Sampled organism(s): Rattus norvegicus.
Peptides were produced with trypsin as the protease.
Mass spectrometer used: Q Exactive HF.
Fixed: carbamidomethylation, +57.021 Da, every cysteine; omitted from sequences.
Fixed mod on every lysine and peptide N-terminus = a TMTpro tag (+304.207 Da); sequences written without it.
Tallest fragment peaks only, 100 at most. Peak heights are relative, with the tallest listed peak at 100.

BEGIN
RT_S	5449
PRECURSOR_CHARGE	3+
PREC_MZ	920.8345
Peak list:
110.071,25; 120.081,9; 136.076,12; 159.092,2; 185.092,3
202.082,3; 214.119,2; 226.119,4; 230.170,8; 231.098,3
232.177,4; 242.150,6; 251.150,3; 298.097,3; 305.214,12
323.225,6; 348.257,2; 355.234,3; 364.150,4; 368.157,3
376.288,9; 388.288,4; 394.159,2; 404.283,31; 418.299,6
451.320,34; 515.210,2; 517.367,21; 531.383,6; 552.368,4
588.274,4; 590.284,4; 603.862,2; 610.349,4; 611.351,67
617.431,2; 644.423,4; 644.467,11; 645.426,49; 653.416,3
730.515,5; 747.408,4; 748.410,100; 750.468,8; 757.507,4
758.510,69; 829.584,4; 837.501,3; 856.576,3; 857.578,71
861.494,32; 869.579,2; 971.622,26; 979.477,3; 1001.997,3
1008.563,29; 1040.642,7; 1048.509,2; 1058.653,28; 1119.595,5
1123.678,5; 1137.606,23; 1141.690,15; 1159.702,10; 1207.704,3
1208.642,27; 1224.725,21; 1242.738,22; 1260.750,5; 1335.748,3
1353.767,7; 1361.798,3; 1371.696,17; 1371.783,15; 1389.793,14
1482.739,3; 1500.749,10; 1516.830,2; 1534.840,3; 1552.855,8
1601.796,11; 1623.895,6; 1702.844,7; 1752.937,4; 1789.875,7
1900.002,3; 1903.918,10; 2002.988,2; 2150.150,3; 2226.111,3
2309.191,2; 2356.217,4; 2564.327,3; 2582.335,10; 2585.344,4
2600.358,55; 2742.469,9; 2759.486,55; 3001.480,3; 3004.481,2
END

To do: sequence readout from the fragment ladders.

The 3+ precursor ion, m/z 920.8345, has neutral mass 2759.482 Da.

y ions in order from the C-terminus, measured from water plus a proton (19.018):
y1 451.320: +432.302 = K(+304.21)
y2 611.351: +160.031 = C(+57.02)
y3 748.410: +137.059 = H
y4 861.494: +113.084 = L/I
y5 1008.563: +147.069 = F
y6 1137.606: +129.043 = E
y7 1208.642: +71.036 = A
y8 1371.696: +163.054 = Y
y9 1500.749: +129.053 = E
y10 1601.796: +101.047 = T
y11 1702.844: +101.048 = T
y12 1789.875: +87.031 = S
y13 1903.918: +114.043 = N
y14 2002.988: +99.070 = V
Final y -> MH+: 757.50 = an unassigned stretch

b series read N-terminus first; origin at a proton (1.007):
b1 404.283: +403.276 = V with the terminal +304.21
b2 517.367: +113.084 = L/I
b3 645.426: +128.059 = Q
b4 758.510: +113.084 = L/I
b5 857.578: +99.068 = V
b6 971.622: +114.044 = N
b7 1058.653: +87.031 = S
b8 1159.702: +101.049 = T
b9 1260.750: +101.048 = T
b10 1389.793: +129.043 = E
b11 1552.855: +163.062 = Y
b12 1623.895: +71.040 = A
b13 1752.937: +129.042 = E
b14 1900.002: +147.065 = F
b16 2150.150: +250.148 = tentatively H + L/I, order unknown
Last b -> MH+ - H2O (whole peptide): 592.33 = tentatively C(+57.02) + K(+304.21), order unknown

For the matched peptide, VLQLVNSTTEYAEFLHCK, the calculated mass is 2759.481 Da. Note that the steps do not separate L from I.

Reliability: very high, 99%
Annotation: 451.320 -> y1 | 611.351 -> y2 | 748.410 -> y3 | 861.494 -> y4 | 1008.563 -> y5 | 1137.606 -> y6 | 1208.642 -> y7 | 1371.696 -> y8 | 1500.749 -> y9 | 1601.796 -> y10 | 1702.844 -> y11 | 1789.875 -> y12 | 1903.918 -> y13 | 2002.988 -> y14 | 1001.997 -> y14++ | 404.283 -> b1 | 517.367 -> b2 | 645.426 -> b3 | 758.510 -> b4 | 857.578 -> b5 | 971.622 -> b6 | 1058.653 -> b7 | 1159.702 -> b8 | 1260.750 -> b9 | 1389.793 -> b10 | 1552.855 -> b11 | 1623.895 -> b12 | 1752.937 -> b13 | 1900.002 -> b14 | 2150.150 -> b16 | 1119.595 -> y6-H2O | 1482.739 -> y9-H2O | 2226.111 -> y16-H2O | 1040.642 -> b7-H2O | 1141.690 -> b8-H2O | 1242.738 -> b9-H2O | 1371.783 -> b10-H2O | 1534.840 -> b11-H2O | 376.288 -> a1 | 617.431 -> a3 | 730.515 -> a4 | 829.584 -> a5 | 1361.798 -> a10 | 202.082 -> int NS | 214.119 -> int VN | 231.098 -> int TE | 242.150 -> int LQ | 251.150 -> int LH | 298.097 -> int HC | 355.234 -> int LQL | 364.150 -> int EYA | 394.159 -> int TEY | 110.071 -> H immonium | 120.081 -> F immonium | 136.076 -> Y immonium | 305.214 -> tag ion